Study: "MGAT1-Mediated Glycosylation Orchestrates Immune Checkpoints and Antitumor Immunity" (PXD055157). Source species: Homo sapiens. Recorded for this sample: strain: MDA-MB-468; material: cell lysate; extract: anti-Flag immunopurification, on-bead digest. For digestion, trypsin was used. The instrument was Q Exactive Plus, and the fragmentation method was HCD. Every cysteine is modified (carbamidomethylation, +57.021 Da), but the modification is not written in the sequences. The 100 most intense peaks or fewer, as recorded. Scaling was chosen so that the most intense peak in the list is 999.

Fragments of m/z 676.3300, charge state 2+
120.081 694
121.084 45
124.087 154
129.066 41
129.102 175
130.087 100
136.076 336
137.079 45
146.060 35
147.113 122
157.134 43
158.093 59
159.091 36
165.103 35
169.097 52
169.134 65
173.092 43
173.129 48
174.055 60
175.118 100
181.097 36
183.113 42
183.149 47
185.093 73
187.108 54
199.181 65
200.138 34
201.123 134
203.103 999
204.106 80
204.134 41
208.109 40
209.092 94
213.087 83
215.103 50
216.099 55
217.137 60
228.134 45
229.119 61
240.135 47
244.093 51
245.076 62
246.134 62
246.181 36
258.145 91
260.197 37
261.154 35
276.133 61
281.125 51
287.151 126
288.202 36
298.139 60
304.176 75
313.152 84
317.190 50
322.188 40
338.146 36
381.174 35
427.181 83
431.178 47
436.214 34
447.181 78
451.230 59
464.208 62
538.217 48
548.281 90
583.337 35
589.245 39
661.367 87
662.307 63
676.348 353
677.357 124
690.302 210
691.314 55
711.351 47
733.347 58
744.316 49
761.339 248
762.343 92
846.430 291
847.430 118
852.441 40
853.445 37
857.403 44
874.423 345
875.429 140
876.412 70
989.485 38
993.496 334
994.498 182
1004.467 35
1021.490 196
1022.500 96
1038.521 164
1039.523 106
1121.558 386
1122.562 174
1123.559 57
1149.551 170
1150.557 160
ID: FRCPEAIFQPS
Probability correct: 0.50
Lower-ranked matches: FRCPEALFQPS (confidence 0.50)
The I/L forms fit the peaks equally well.
Neutral mass: 1350.645 Da
Fragment ions (best match):
y2: 203.10
b2: 304.18
b3: 464.21
b5: 690.30
b6: 761.34
b6++: 381.17
b7: 874.42
b8: 1021.49
b9: 1149.55
y2-H2O: 185.09
y3-H2O: 313.15
b2-NH3: 287.15
b3-NH3: 447.18
b6-NH3: 744.32
b7-NH3: 857.40
b8-NH3: 1004.47
a3: 436.21
a5: 662.31
a6: 733.35
a7: 846.43
a8: 993.50
a9: 1121.56
internal-PEA: 298.14
imm(F): 120.08
imm(F) 13C: 121.08
y2 13C: 204.11
b6 13C: 762.34
a7 13C: 847.43
b7 13C: 875.43
a8 13C: 994.50
b8 13C: 1022.50
a9 13C: 1122.56
a9 13C2: 1123.56
b9 13C: 1150.56